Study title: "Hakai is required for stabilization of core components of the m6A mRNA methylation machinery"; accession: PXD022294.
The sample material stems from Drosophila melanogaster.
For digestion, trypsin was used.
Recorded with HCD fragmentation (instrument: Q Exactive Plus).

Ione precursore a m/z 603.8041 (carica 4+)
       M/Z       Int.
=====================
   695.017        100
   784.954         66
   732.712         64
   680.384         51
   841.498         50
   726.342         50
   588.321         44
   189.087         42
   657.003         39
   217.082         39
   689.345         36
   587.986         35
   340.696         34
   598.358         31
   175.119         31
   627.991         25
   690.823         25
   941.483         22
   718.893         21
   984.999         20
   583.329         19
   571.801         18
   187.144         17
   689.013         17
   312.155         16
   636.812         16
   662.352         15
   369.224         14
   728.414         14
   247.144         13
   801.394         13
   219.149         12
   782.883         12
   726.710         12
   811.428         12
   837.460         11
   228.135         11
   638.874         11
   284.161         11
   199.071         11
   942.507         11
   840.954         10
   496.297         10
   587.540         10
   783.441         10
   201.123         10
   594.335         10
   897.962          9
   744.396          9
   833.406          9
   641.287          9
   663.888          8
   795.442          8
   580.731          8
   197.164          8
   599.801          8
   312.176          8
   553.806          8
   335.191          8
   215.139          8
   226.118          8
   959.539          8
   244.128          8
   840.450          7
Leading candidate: DTINSSDDKILRQDMPSALHR
Conf.: 99%
Modified residues: none
Chemical formula: C99H166N32O36S
Precursor mass error: +0.4 ppm
Share of listed intensity explained: 51%
Bond coverage: 14 of 20
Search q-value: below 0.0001
From protein: Vinculin (Vinc, O46037)
Location: 59-79
Residues whose order the peaks leave open: D1-T2, D8-K9, L11-D14, A18-L19
Explained peaks: 175.119 (y1), 187.144 (int(TI-28)), 189.087 (a2), 199.071 (b2-18), 215.139 (int(TI)), 217.082 (b2), 228.135 (int(IN)), 244.128 (int(DK)), 312.155 (b3-18), 312.176 (y2), 340.696 (y6(2+)), 496.297 (y4), 583.329 (y5), 627.991 (y16(3+)), 657.003 (y17(3+)), 662.352 (y11(2+)), 680.384 (y6), 695.017 (y18(3+)), 718.893 (y12(2+)), 732.712 (y19(3+)), 801.394 (b14(2+)), 811.428 (y7), 840.450 (y14(2+)), 840.954 (y14(2+) M+1), 897.962 (y15(2+)), 941.483 (y16(2+)), 984.999 (y17(2+))